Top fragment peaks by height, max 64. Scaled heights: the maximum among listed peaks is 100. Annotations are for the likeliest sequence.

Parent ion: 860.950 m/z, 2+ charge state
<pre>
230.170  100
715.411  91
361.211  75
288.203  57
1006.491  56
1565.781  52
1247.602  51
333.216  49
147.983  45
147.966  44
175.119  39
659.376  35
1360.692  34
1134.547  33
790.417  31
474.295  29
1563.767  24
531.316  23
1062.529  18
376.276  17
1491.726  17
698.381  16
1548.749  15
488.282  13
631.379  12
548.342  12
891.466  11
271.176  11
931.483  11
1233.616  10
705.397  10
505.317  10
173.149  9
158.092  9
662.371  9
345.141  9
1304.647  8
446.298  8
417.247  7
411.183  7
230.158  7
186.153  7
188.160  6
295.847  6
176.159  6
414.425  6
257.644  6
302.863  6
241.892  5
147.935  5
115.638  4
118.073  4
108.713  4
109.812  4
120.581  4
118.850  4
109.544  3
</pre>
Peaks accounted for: {"y1+": 175.119, "y2+": 288.203, "y3+": 417.247, "y4+": 488.282, "y6+": 715.411, "y8+": 931.483, "y9+": 1062.529, "y11+": 1247.602, "y12+": 1360.692, "b1+": 361.211, "b2+": 474.295, "b3+": 531.316, "b4+": 659.376, "b5+": 790.417, "b6+": 891.466, "b7+": 1006.491, "b8+": 1134.547, "b9+": 1233.616, "b10+": 1304.647, "y1-NH3+": 158.092, "y2-NH3+": 271.176, "y6-NH3+": 698.381, "a1+": 333.216, "a2+": 446.298, "a4+": 631.379, "int TDQ": 345.141, "whole tag": 230.170}
Shortlist:
1) (tmt)-MLGQMTDQVAELR | high
Elemental formula: C69[13C]4H126N19[15N]O23S2
Calculated mass: 1719.8851 Da
Share of listed intensity explained: 71%
Measured neutral mass: 1719.885 Da

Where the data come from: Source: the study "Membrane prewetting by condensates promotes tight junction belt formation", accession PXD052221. The biological material was derived from Canis lupus familiaris. APEX2 biotin-phenol labelling, SP3 digestion with trypsin, TMT10plex labelling, high-pH fractionation into 6 fractions, nanoLC on Orbitrap Fusion Lumos, data-dependent acquisition. The sample: strain: MDCK-II. The digesting enzyme was trypsin. Source instrument: Orbitrap Fusion Lumos.